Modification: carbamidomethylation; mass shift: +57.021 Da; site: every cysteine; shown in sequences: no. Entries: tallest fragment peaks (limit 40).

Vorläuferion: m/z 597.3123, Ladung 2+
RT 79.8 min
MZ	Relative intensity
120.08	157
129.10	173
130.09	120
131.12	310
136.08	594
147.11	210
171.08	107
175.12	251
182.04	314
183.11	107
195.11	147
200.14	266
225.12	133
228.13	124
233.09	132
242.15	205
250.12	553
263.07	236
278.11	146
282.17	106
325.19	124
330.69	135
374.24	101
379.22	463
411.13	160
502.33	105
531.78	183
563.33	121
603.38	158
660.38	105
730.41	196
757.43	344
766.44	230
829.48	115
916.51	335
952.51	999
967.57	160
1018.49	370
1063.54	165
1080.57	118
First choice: NYSVNLENLK
Conf.: confident, 99%
PTMs: none
Formula: C52H84N14O18
Calculated monoisotopic mass: 1192.6088 Da
Matched intensity: 30%
Cleavages seen: 5 of 9
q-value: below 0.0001
Protein match: Protein zwilch homolog (ZWILCH, Q9H900)
Location: 177-186
Organism: Homo sapiens
Neutral mass: 1192.610 Da
Fragment matches: y1-H2O (129.10) | y1-NH3 (130.09) | Imm-Y (136.08) | y1 (147.11) | a2 (250.12) | b2 (278.11) | y3 (374.24) | y9-NH3++ (531.78) | y6 (730.41) | y7 (829.48) | y8 (916.51)
Looks chimeric with: IQGEYTLTLR, charge 2, m/z 597.33; its peaks: y1 (175.12) | b2 (242.15) | y4 (502.33) | y5 (603.38) | y6 (766.44) | y8 (952.51) | y9 (1080.57)

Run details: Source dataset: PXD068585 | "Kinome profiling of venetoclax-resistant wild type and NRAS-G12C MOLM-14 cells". Taxon: Homo sapiens. Proteins were digested with trypsin. The instrument in this experiment was Q Exactive HF; ions were fragmented by HCD.